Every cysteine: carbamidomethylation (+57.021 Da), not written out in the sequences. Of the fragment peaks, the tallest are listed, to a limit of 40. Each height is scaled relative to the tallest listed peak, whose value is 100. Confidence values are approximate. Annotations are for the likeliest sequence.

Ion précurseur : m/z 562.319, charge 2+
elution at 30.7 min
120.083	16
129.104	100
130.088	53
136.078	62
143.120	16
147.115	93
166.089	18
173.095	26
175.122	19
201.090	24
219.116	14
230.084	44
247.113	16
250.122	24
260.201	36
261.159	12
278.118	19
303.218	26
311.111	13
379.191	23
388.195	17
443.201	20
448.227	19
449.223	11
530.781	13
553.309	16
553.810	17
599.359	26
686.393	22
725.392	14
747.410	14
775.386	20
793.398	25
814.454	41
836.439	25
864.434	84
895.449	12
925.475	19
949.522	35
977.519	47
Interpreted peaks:
- 147.115: y1 +K
- 260.201: y2 +L
- 449.223: b3 +RYE
- 793.398: b7
- 864.434: b8 +A
- 977.519: b9 +L
- 129.104: y1-H2O
- 130.088: y1-NH3
- 949.522: y9-H2O
- 775.386: b7-H2O
- 388.195: b7-H2O++
- 836.439: a8
- 553.309: p-H2O++
- 173.095: int. TA
- 136.078: imm(Y)
- 553.810: p-H2O++ isotope
Call: RYEVGSTALK [highly likely, 90%]
Formula: C49H82N14O16
Bond coverage: 4 of 9
Stretches of unproven order: R1-E3, V4-T7

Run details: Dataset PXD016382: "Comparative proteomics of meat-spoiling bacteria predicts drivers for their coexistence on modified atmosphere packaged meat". Sample conditions: material: bacterial cells; medium: meat simulation medium; time: exponential growth phase. Proteolysis was carried out with trypsin. The instrument was Q Exactive HF-X, and the fragmentation method was HCD.